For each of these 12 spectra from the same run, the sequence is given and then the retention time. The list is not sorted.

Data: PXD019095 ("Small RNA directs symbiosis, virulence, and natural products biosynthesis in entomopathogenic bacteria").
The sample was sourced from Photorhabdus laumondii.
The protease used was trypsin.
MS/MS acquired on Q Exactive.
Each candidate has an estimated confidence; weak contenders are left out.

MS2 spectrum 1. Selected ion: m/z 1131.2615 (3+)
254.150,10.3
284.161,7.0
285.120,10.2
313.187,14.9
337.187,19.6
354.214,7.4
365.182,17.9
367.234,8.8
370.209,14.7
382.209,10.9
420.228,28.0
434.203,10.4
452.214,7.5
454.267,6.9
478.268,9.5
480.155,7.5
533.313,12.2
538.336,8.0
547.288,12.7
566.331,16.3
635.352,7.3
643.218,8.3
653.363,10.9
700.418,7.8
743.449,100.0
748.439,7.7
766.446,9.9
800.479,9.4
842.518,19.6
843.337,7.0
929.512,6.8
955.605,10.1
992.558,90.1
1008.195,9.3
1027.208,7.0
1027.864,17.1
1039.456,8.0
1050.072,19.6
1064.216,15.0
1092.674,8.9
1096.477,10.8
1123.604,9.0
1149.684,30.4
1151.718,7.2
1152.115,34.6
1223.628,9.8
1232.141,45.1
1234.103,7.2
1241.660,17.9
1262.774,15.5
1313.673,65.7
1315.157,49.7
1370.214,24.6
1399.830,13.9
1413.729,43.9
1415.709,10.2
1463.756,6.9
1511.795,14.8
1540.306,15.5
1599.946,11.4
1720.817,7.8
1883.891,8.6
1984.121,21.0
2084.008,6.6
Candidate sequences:
  LAQGPVSLYC(+57.02)GFDPTADSLHLGHLVPLLC(+57.02)LK (0.99)
Assigned peaks:
mz,ion
743.449,y6
992.558,y18^2
1313.673,y23^2
1232.141,y22^2
1413.729,y25^2
1152.115,y21^2
1149.684,y10
420.228,y3
1370.214,y24^2
1984.121,y18
842.518,y7
1050.072,y19^2
566.331,b6
1540.306,y28^2
1262.774,y11
313.187,b3
1511.795,y27^2
370.209,b4
1399.830,y12
533.313,y4
1599.946,y14
382.209,QGPV internal
653.363,b7
254.150,GPV internal
955.605,y8
766.446,b8
1223.628,y22-NH3^2
800.479,y14^2
1123.604,y20^2
1092.674,y9
538.336,a6
700.418,y12^2
748.439,b8-H2O
480.155,C(+57.02)GFD internal
635.352,b7-H2O
1027.208,y28^3
284.161,PVS internal
929.512,b9
Retention time: 74.1 min

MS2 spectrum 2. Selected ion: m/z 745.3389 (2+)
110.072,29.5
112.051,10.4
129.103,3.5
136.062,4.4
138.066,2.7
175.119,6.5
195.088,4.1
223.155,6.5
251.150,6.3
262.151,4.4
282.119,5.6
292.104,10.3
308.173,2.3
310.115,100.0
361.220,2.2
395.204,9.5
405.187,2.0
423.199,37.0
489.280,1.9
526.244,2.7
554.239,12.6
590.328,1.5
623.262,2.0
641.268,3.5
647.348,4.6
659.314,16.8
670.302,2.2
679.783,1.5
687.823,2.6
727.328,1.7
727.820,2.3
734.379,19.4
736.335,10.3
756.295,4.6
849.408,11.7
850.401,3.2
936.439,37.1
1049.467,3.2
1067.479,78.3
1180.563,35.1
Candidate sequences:
  DGHIMSDSGTQVSR (0.99)
Assigned peaks:
mz,ion
310.115,b3
1067.479,y10
936.439,y9
423.199,b4
1180.563,y11
110.072,immonium H
734.379,y7
659.314,y12^2
554.239,b5
849.408,y8
736.335,prec-H2O^2
292.104,b3-H2O
395.204,a4
223.155,HI-CO internal
175.119,y1
251.150,HI internal
282.119,a3
647.348,y6
756.295,b7
262.151,y2
195.088,GH internal
641.268,b6
1049.467,y10-H2O
850.401,y8 13C
526.244,a5
687.823,y13^2
308.173,GHI internal
361.220,y3
405.187,b4-H2O
623.262,b6-H2O
489.280,y4
590.328,y5
Retention time: 15.4 min

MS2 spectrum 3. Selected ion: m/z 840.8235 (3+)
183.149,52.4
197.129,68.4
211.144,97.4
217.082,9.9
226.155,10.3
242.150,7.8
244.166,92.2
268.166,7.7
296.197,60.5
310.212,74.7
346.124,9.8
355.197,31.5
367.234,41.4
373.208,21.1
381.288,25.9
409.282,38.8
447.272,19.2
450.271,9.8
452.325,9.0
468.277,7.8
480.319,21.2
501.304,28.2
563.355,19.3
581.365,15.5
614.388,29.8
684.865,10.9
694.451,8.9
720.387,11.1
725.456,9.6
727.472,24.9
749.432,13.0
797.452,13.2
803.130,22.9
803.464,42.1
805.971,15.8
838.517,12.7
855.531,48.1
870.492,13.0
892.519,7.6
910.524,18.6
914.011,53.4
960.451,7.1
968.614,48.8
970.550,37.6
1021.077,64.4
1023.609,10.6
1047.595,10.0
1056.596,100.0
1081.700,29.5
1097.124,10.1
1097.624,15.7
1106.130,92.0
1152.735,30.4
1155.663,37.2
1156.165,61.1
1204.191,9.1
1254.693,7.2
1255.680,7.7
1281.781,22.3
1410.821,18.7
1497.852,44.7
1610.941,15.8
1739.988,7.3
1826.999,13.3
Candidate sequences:
  LPVVATLSELSEEALIQILKEPK (0.99)
Assigned peaks:
mz,ion
1056.596,y19^2
211.144,b2
244.166,y2
1106.130,y20^2
310.212,b3
197.129,PV internal
1021.077,y18^2
1156.165,y21^2 13C
296.197,PVV internal
914.011,y16^2
183.149,a2
968.614,y8
855.531,y7
1497.852,y13
803.464,y22^3 13C
367.234,PVVA internal
409.282,b4
970.550,y17^2
1155.663,y21^2
355.197,y3-H2O
1152.735,y10
614.388,y5
1081.700,y9
501.304,y4
381.288,a4
727.472,y6
803.130,y22^3
1281.781,y11
480.319,b5
373.208,y3
563.355,b6-H2O
1410.821,y12
910.524,b9
805.971,y14^2
1610.941,y14
1097.624,y20-NH3^2
581.365,b6
1826.999,y16
797.452,y14-NH3^2
749.432,y13^2
870.492,y15^2
1023.609,b10
226.155,y2-H2O
1097.124,y20-H2O^2
1047.595,y19-H2O^2
217.082,SE internal
346.124,SEE internal
1204.191,y22^2
452.325,a5
694.451,b7
242.150,y4-H2O^2
468.277,LKEP internal
892.519,b9-H2O
1739.988,y15
Retention time: 88.0 min

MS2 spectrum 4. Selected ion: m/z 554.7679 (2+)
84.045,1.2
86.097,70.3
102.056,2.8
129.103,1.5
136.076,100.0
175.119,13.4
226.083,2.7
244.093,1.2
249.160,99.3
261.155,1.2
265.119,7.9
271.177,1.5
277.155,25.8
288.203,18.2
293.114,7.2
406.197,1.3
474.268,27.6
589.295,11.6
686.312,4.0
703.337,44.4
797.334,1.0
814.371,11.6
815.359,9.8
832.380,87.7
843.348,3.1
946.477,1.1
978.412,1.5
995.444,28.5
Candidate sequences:
  LYENDGELR (0.99)
Assigned peaks:
mz,ion
136.076,immonium Y
249.160,a2
832.380,y7
86.097,immonium L/I
703.337,y6
995.444,y8
474.268,y4
277.155,b2
288.203,y2
175.119,y1
589.295,y5
814.371,y7-H2O
815.359,y7-NH3
265.119,YE-CO internal
293.114,YE internal
686.312,y6-NH3
102.056,immonium E
226.083,EN-H2O internal
978.412,y8-NH3
271.177,y2-NH3
406.197,b3
84.045,immonium E-H2O
244.093,EN internal
Retention time: 19.9 min

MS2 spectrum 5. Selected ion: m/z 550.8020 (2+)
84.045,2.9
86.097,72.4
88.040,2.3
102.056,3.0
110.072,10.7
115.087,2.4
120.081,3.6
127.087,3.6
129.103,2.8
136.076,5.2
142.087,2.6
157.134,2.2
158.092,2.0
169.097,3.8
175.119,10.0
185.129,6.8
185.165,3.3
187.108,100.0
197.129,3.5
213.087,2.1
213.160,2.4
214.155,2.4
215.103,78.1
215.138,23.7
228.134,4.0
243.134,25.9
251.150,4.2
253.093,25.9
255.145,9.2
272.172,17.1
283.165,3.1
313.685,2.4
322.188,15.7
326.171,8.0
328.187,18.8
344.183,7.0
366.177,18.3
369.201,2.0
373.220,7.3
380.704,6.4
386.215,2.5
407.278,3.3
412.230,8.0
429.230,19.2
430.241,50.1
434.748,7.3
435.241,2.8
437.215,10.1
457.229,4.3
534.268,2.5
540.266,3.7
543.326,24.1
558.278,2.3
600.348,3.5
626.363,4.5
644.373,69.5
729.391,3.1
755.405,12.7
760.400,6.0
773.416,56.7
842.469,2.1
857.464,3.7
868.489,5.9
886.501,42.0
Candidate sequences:
  DVLETLGTPR (0.99)
Assigned peaks:
mz,ion
187.108,a2
215.103,b2
86.097,immonium L/I
644.373,y6
773.416,y7
430.241,y4
886.501,y8
243.134,LE internal
543.326,y5
215.138,TL internal
429.230,a4
328.187,b3
272.172,y2
755.405,y7-H2O
175.119,y1
255.145,y2-NH3
326.171,LET-H2O internal
412.230,y4-H2O
373.220,y3
434.748,y8-H2O^2
344.183,LET internal
868.489,y8-H2O
626.363,y6-H2O
457.229,b4
540.266,b5-H2O
197.129,TL-H2O internal
185.165,VL-CO internal
102.056,immonium E
84.045,immonium E-H2O
435.241,y8-NH3^2
313.685,y6-H2O^2
213.160,VL internal
558.278,b5
88.040,a1
158.092,y1-NH3
Retention time: 37.8 min

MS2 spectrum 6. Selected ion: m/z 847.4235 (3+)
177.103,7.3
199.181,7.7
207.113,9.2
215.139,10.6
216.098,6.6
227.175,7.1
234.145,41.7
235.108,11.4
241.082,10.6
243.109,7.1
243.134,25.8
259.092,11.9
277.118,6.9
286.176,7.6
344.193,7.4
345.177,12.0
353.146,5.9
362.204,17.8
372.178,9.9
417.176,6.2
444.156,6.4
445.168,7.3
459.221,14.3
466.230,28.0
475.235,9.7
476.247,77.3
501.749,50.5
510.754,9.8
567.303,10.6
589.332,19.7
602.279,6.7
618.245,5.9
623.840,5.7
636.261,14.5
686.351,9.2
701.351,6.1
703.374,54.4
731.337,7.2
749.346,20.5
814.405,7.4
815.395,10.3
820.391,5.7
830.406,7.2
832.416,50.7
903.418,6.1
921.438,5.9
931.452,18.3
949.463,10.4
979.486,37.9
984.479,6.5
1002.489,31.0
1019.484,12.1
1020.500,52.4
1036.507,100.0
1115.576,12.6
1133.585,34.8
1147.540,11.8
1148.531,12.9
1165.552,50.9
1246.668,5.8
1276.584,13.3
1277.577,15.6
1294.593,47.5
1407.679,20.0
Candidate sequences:
  FSSQGEIVTALLEEGFENINQSK (0.99)
Assigned peaks:
mz,ion
1036.507,y9
476.247,y4
703.374,y6
1020.500,b10
1165.552,y10
832.416,y7
1294.593,y11
234.145,y2
979.486,y8
1133.585,b11
1002.489,b10-H2O
243.134,EI internal
749.346,b7
1407.679,y12
589.332,y5
931.452,b9-H2O
362.204,y3
1277.577,y11-NH3
636.261,b6
459.221,y4-NH3
1276.584,y11-H2O
1148.531,y10-NH3
1115.576,b11-H2O
1019.484,y9-NH3
345.177,y3-NH3
259.092,EE internal
1147.540,y10-H2O
235.108,b2
215.139,EI-CO internal
241.082,EE-H2O internal
949.463,b9
815.395,y7-NH3
372.178,LEE internal
207.113,a2
686.351,y6-NH3
199.181,LL-CO internal
286.176,TAL internal
344.193,y3-H2O
814.405,y7-H2O
830.406,b8-H2O
731.337,b7-H2O
243.109,NQ internal
227.175,LL internal
277.118,FE internal
216.098,SQ internal
1246.668,b12
Retention time: 77.9 min

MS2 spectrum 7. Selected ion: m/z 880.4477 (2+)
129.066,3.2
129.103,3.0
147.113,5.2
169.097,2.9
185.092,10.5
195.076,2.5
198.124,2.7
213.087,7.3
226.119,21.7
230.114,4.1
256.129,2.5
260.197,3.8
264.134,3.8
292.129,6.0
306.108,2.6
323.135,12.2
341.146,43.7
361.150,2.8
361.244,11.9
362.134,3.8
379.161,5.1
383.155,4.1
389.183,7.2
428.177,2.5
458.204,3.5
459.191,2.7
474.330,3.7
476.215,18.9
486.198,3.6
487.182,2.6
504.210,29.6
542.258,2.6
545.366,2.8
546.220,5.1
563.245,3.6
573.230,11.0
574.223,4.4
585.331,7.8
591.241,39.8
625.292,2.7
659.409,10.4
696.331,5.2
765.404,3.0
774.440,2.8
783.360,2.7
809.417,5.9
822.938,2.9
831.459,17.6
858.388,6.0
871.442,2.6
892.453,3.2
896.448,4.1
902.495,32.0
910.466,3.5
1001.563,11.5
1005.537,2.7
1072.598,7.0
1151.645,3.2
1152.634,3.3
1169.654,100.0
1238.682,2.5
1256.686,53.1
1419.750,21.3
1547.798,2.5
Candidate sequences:
  DPQYSPAVAGDNAITLK (0.99)
Assigned peaks:
mz,ion
1169.654,y12
1256.686,y13
341.146,b3
591.241,b5
902.495,y9
504.210,b4
226.119,PQ internal
1419.750,y14
476.215,a4
831.459,y8
323.135,b3-H2O
361.244,y3
1001.563,y10
573.230,b5-H2O
185.092,a2
659.409,y6
585.331,y12^2
213.087,b2
389.183,PQY internal
1072.598,y11
292.129,QY internal
147.113,y1
379.161,QYS internal
264.134,QY-CO internal
260.197,y2
474.330,y4
486.198,b4-H2O
563.245,a5
1152.634,y12-NH3
129.066,AG internal
1151.645,y12-H2O
129.103,y1-H2O
765.404,y15-H2O^2
169.097,PA internal
822.938,y16^2
774.440,y7
361.150,QYS-H2O internal
545.366,y5
198.124,PQ-CO internal
487.182,b4-NH3
871.442,prec-H2O^2
256.129,SPA internal
1547.798,y15
1238.682,y13-H2O
195.076,b2-H2O
Retention time: 39.8 min

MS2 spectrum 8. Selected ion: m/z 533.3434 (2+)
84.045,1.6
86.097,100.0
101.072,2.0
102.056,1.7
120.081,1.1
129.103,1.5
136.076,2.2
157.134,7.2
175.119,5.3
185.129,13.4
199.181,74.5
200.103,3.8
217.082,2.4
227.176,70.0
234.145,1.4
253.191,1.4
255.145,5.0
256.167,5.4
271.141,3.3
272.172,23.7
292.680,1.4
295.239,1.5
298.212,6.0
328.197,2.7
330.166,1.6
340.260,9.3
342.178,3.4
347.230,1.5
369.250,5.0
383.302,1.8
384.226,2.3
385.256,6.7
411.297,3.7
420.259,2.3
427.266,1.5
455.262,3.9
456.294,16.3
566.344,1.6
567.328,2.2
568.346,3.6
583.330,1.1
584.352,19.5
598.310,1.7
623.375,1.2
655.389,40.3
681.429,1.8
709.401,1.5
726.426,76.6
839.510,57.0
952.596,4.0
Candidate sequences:
  LLIAAQAIPR (0.99)
Assigned peaks:
mz,ion
86.097,immonium L/I
726.426,y7
199.181,a2
227.176,b2
839.510,y8
655.389,y6
272.172,y2
584.352,y5
456.294,y4
185.129,IA internal
340.260,b3
157.134,IA-CO internal
385.256,y3
298.212,LIA internal
256.167,IAA internal
175.119,y1
369.250,LIAA internal
255.145,y2-NH3
952.596,y9
200.103,AQ internal
411.297,b4
342.178,AAQA internal
271.141,AAQ internal
328.197,y6^2
420.259,y8^2
384.226,IAAQ internal
567.328,y5-NH3
101.072,immonium Q
681.429,b7
383.302,a4
84.045,immonium Q-NH3
709.401,y7-NH3
292.680,y5^2
Retention time: 43.5 min

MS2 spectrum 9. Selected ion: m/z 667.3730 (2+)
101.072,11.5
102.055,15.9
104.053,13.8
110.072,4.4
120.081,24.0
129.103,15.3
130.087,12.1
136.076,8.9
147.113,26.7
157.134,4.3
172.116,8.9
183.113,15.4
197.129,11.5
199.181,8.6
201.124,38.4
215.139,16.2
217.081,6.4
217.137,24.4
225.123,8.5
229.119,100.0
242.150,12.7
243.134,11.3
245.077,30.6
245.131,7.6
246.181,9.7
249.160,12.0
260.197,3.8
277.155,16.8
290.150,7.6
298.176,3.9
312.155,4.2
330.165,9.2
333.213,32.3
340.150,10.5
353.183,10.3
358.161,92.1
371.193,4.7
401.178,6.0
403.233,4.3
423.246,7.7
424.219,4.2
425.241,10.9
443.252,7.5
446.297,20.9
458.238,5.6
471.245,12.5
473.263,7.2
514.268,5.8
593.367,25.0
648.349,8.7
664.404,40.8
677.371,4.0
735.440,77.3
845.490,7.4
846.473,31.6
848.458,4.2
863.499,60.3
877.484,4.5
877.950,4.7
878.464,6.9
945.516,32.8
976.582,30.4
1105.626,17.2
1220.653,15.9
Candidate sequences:
  LDELQAAFLSVK (0.99)
Assigned peaks:
mz,ion
229.119,b2
358.161,b3
735.440,y7
863.499,y8
664.404,y6
201.124,a2
333.213,y3
846.473,y8-NH3
245.077,DE internal
976.582,y9
147.113,y1
593.367,y5
120.081,immonium F
446.297,y4
1105.626,y10
215.139,EL-CO internal
1220.653,y11
102.055,immonium E
129.103,y1-H2O
242.150,LQ internal
471.245,b4
130.087,y1-NH3
101.072,immonium Q
243.134,EL internal
340.150,b3-H2O
353.183,ELQ-H2O internal
246.181,y2
330.165,a3
225.123,EL-H2O internal
423.246,y8-H2O^2
290.150,AAF internal
443.252,a4
845.490,y8-H2O
217.081,DE-CO internal
371.193,ELQ internal
403.233,AAFL internal
Retention time: 57.6 min

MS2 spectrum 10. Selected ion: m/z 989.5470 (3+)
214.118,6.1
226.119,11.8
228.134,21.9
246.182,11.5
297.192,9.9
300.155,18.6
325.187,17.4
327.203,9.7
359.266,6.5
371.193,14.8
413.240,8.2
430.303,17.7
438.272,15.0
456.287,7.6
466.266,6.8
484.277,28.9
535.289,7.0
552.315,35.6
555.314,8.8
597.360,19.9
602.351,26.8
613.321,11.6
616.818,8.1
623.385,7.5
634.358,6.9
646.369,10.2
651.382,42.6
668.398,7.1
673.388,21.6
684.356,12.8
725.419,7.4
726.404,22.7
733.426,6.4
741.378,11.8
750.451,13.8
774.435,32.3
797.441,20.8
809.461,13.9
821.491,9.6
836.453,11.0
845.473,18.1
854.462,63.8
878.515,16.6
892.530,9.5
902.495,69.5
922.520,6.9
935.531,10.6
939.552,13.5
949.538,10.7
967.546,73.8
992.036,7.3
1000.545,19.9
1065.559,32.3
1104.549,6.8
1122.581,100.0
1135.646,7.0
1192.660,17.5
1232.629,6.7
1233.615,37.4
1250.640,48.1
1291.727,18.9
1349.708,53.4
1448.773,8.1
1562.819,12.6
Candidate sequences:
  LGELALEAGIPAGVLNVVQGYGATAGDALVK (0.99)
Assigned peaks:
mz,ion
1122.581,y12
967.546,b10
902.495,y10
854.462,b9
1349.708,y14
1250.640,y13
1233.615,y13-NH3
552.315,PAGVLN internal
1065.559,y11
774.435,y8
484.277,b5
602.351,y6
726.404,b7
228.134,LN internal
673.388,y7
797.441,b8
1000.545,y21^2
597.360,b6
1291.727,b14
300.155,b3
845.473,y9
430.303,y4
1192.660,b13
325.187,PAGV internal
438.272,PAGVL internal
371.193,GELA internal
939.552,a10
1562.819,y16
226.119,PAG internal
246.182,y2
836.453,b9-H2O
949.538,b10-H2O
327.203,VLN internal
413.240,b4
1448.773,y15
616.818,y13-H2O^2
456.287,a5
992.036,y21-NH3^2
1135.646,b12
466.266,b5-H2O
1232.629,y13-H2O
359.266,y3
214.118,NV internal
Retention time: 79.2 min

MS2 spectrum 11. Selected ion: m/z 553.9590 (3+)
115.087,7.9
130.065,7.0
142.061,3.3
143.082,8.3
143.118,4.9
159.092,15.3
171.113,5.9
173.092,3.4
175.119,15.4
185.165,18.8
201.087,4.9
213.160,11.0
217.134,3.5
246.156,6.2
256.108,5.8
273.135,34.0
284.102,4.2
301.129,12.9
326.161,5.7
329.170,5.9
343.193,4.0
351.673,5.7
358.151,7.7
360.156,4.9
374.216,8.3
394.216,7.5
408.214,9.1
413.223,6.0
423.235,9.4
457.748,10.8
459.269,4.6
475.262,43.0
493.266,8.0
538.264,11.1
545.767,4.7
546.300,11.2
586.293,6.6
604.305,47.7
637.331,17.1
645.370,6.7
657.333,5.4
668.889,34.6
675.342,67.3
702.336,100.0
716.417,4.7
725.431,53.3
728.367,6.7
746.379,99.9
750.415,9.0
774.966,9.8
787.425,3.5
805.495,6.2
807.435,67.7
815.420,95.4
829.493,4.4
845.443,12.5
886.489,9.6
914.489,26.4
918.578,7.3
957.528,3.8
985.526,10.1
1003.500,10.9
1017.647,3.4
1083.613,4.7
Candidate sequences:
  WRPFDIVAAETQAR (0.99)
Assigned peaks:
mz,ion
702.336,b5
746.379,y7
815.420,b6
675.342,y6
604.305,y5
475.262,y4
914.489,b7
175.119,y1
159.092,immonium W
845.443,y8
457.748,b7^2
985.526,b8
886.489,a7
408.214,b6^2
143.082,AA internal
374.216,y3
493.266,b8^2
115.087,AA-CO internal
728.367,y7-H2O
586.293,y5-H2O
246.156,y2
171.113,VA internal
329.170,y6-H2O^2
351.673,b5^2
326.161,b2-NH3
657.333,y6-H2O
360.156,PFD internal
143.118,VA-CO internal
201.087,AE internal
957.528,a8
787.425,a6
173.092,AE-CO internal
Another precursor seems to contribute: LVLPRPEIVVSGINR [z=3] - b2 213.160, y4 459.269, y5 546.300, y6 645.370, b7 805.495, b8 918.578, b9 1017.647, y10 1083.613
Retention time: 51.2 min

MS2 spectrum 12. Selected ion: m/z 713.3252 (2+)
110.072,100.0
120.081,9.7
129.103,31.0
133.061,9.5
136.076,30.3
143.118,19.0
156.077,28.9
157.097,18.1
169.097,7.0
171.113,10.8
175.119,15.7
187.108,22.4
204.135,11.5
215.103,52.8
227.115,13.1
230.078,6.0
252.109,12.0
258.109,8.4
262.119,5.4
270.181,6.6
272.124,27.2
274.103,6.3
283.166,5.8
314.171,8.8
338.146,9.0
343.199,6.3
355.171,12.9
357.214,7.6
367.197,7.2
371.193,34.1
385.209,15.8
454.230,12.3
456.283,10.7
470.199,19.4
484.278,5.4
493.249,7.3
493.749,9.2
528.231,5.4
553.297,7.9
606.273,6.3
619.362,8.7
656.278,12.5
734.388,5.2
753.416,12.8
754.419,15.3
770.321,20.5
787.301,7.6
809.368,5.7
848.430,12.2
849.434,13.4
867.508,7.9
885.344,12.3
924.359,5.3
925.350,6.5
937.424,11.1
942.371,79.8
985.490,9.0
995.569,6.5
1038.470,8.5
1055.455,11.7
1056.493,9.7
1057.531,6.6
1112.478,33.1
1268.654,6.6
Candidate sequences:
  VDVGIGDNWDQAH (0.99)
Assigned peaks:
mz,ion
110.072,immonium H
942.371,y8
215.103,b2
371.193,b4
1112.478,y10
129.103,VG-CO internal
156.077,y1
272.124,DVG internal
187.108,a2
770.321,y6
470.199,y4
143.118,GI-CO internal
157.097,VG internal
385.209,DVGI internal
227.115,y2
355.171,y3
656.278,y5
885.344,y7
1055.455,y9
171.113,GI internal
456.283,a5
338.146,y3-NH3
314.171,b3
270.181,VGI internal
925.350,y8-NH3
343.199,a4
606.273,y11^2
230.078,DN internal
484.278,b5
528.231,y9^2
924.359,y8-H2O
Retention time: 38.0 min